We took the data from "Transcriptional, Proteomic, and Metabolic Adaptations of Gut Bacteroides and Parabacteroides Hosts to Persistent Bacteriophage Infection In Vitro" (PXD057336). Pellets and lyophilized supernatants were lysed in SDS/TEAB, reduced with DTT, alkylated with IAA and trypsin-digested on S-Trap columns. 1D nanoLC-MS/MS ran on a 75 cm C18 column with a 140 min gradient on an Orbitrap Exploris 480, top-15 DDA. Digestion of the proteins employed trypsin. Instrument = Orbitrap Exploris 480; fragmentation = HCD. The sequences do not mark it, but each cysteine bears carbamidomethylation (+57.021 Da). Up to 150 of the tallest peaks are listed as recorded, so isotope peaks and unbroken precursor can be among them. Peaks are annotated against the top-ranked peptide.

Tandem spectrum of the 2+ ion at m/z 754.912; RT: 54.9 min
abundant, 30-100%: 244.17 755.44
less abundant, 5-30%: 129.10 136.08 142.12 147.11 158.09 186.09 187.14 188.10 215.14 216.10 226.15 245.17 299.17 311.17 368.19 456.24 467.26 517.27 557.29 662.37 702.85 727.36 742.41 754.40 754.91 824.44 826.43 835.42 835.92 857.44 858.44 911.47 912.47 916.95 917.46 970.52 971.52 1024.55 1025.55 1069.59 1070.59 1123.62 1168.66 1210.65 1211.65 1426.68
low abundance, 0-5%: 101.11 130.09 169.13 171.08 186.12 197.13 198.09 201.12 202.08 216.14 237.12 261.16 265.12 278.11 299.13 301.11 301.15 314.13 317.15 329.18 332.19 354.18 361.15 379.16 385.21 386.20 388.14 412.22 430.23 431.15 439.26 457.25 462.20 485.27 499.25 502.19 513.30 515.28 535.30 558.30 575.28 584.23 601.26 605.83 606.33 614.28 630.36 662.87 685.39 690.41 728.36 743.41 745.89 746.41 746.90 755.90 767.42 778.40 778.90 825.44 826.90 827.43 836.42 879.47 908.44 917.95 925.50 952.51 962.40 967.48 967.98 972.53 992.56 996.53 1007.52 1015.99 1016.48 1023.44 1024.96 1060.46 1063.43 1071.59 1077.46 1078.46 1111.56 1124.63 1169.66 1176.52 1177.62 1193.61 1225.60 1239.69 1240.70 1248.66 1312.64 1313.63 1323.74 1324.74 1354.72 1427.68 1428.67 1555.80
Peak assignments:
y1 +K: 147.11
y2 +N: 261.16
y3 +A: 332.19
y5 +GQ: 517.27
y6 +I: 630.36
y7 +H: 767.42
y8 +G: 824.44
y9 +S: 911.47
y10 +L: 1024.55
y11 +V: 1123.62
y12 +S: 1210.65
y12++: 605.83
y13 +I: 1323.74
y13++: 662.37
b2 +NA: 186.09
b3 +I: 299.17
b4 +S: 386.20
b5 +V: 485.27
b7 +LS: 685.39
b8 +G: 742.41
b9 +H: 879.47
b13: 1248.66
y1-H2O: 129.10
y1-NH3: 130.09
y10-NH3: 1007.52
b4-H2O: 368.19
b5-H2O: 467.26
a2: 158.09
prec++: 754.91
K immonium: 101.11
y12++ isotope: 606.33
y13++ isotope: 662.87
b8 isotope: 743.41
y8 isotope: 825.44
y9 isotope: 912.47
y10 isotope: 1025.55
y11 isotope: 1124.63
y12 isotope: 1211.65
y13 isotope: 1324.74
Peptide candidates:
1. NAISVLSGHIGQANK	99%
Modifications: none; Formula: C64H109N21O21; Bond coverage: 12 of 14; Precursor neutral mass: 1507.809 Da
Likely also present: ITNTYNSNDAVVLDGKTPDPK, 3+, precursor 754.71. Ions: b2 215.14, y2 244.17, b3 329.18, b4 430.23, y4 456.24, y5 557.29, y8 857.44, y9 970.52, b9 1023.44, y10 1069.59, y11 1168.66, y12 1239.69, y13 1354.72, y15 1555.80